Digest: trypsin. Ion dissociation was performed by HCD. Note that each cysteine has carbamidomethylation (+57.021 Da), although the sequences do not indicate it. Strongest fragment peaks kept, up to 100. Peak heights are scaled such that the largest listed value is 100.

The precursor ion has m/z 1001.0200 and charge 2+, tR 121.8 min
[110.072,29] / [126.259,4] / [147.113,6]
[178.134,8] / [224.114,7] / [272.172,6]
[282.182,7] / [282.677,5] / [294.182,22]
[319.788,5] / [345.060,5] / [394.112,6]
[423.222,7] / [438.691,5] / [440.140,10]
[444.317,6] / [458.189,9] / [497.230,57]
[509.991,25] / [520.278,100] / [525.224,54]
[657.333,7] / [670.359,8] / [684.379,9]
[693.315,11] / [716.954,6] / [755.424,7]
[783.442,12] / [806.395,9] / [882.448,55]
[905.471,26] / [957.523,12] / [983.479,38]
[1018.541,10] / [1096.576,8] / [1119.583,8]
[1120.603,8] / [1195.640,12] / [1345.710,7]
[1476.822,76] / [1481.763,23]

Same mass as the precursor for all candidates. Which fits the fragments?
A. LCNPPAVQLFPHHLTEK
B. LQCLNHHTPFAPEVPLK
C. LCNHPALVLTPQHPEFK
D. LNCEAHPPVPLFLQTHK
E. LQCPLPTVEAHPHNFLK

C
Match counts for b and y ions: 1 for A, 1 for B, 17 for C, 1 for D and 2 for E.

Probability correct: 99%
Marked peaks:
110.072,immonium H
147.113,y1
282.182,int(PAL)
294.182,y2
423.222,y3
497.230,a4
520.278,y4
525.224,b4
657.333,y5
693.315,b6
806.395,b7
882.448,y7
905.471,b8
983.479,y8
1018.541,b9
1096.576,y9
1119.583,b10
1195.640,y10
1476.822,y13
1481.763,b13